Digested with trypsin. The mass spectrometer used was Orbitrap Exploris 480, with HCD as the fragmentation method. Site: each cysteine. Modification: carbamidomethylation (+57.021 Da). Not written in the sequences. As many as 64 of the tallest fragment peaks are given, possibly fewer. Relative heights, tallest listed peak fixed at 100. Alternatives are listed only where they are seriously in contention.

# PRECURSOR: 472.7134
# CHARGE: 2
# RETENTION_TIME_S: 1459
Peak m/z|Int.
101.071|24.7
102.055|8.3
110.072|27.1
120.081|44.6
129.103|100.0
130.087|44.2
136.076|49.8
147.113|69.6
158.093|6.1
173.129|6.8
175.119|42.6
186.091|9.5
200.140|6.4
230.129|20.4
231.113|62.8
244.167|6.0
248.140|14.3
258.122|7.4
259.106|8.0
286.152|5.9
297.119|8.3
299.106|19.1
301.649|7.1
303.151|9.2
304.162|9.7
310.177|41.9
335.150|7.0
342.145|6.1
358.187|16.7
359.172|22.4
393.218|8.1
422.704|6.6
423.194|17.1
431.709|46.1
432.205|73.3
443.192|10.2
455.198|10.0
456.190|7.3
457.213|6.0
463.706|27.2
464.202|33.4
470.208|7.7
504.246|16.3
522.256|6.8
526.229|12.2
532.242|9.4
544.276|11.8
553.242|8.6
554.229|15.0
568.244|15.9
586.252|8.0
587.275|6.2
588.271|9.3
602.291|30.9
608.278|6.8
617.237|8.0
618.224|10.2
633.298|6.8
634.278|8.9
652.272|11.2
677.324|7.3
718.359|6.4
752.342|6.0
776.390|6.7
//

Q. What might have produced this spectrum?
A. QVMEM[Oxidation]YK
Estimated confidence: high

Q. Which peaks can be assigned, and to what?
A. 147.11 is y1, 310.18 is y2, 457.21 is y3, 586.25 is y4, 359.17 is b3, 129.10 is y1-18, 130.09 is y1-17, 522.26 is y4-64, 568.24 is y4-18, 342.15 is b3-17, 470.21 is b4-18, 617.24 is b5-18, 618.22 is b5-17, 101.07 is a1, 200.14 is a2, 463.71 is p-18(2+), 464.20 is p-17(2+), 102.06 is imm E, 136.08 is imm Y

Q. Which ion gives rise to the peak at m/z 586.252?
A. For m/z 586.252, the assignment is y4: the last 4 residues (EMYK), charge 1+.